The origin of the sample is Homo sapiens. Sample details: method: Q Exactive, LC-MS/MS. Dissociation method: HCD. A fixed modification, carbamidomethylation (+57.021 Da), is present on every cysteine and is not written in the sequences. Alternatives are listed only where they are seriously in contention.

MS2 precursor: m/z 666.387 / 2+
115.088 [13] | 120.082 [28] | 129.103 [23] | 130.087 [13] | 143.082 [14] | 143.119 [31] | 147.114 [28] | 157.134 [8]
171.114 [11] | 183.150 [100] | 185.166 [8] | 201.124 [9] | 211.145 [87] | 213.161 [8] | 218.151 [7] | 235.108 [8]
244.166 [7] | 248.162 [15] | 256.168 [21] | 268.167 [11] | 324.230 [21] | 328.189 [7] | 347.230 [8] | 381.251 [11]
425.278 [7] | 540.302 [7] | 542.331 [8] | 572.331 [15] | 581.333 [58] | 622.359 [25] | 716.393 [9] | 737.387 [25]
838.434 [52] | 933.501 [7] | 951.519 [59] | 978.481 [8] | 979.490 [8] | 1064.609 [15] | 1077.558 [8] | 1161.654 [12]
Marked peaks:
147.114  y1 +K
248.162  y2 +T
347.230  y3 +V
622.359  y5 +FQ
737.387  y6 +N(+0.98)
838.434  y7 +T
951.519  y8 +L
1064.609  y9 +L
1161.654  y10 +P
581.333  y10(2+)
171.114  b2 +GI
268.167  b3 +P
381.251  b4 +L
129.103  y1-H2O
130.087  y1-NH3
933.501  y8-H2O
572.331  y10-H2O(2+)
143.119  a2
183.150  IP-CO internal
201.124  VT internal
211.145  IP internal
324.230  IPL internal
425.278  PLLT internal
540.302  PLLTN(+0.98) internal
120.082  immonium F
Match: GIPLLTN(+0.98)FQVTK (almost certain, 98%)
Formula: C62H102N14O18 | Calculated mass: 1330.7497 Da | Bond coverage: 9 of 11 | From protein: Carbamoyl-phosphate synthase [ammonia], mitochondrial (CPS1, P31327) | Residues: 1460-1471 | Order not shown by the fragments: G1-I2, F8-Q9